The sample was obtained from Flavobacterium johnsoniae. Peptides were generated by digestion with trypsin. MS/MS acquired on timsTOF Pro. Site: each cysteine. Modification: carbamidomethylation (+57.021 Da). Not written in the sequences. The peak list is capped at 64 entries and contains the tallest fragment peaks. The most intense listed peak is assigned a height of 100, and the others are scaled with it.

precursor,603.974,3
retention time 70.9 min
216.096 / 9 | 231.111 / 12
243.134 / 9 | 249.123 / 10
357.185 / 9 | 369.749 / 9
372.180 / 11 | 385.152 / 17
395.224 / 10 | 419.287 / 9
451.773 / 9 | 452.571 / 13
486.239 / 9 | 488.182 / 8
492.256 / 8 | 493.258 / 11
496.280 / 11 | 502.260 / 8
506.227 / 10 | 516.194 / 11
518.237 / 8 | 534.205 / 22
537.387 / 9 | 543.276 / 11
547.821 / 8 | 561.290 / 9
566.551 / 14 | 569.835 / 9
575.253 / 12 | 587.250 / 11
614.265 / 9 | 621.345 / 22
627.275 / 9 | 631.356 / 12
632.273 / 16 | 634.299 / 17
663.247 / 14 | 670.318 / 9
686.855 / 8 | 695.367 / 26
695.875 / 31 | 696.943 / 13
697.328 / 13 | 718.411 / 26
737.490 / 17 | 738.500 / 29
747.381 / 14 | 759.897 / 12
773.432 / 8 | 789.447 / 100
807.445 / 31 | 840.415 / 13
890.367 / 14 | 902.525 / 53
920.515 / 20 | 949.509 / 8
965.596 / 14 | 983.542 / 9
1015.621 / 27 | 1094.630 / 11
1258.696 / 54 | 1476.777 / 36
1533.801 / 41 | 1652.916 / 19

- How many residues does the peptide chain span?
  Its length is 16 residues.

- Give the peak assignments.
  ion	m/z
y6	718.411
y7	789.447
y7 2+	395.224
y8	902.525
y8 2+	451.773
y9	1015.621
y11	1258.696
y12 2+	695.367
y13	1476.777
y14	1533.801
y11-NH3 2+	621.345
y12-NH3 2+	686.855
b5-H2O	534.205
b6-H2O	663.247
b8-H2O	890.367
a2	249.123
y12 2+ iso1	695.875

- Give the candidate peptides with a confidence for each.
  EFGSMENLLANTDKLK
Posterior probability: 99%

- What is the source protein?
  DNA polymerase I (polA, A5FJH6), residues 212 to 227.

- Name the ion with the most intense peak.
  The identity of the m/z 789.447 peak is y7: the last 7 residues (ANTDKLK), charge 1+.

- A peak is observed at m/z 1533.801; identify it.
  That peak, m/z 1533.801, is y14: the last 14 residues (GSMENLLANTDKLK), charge 1+.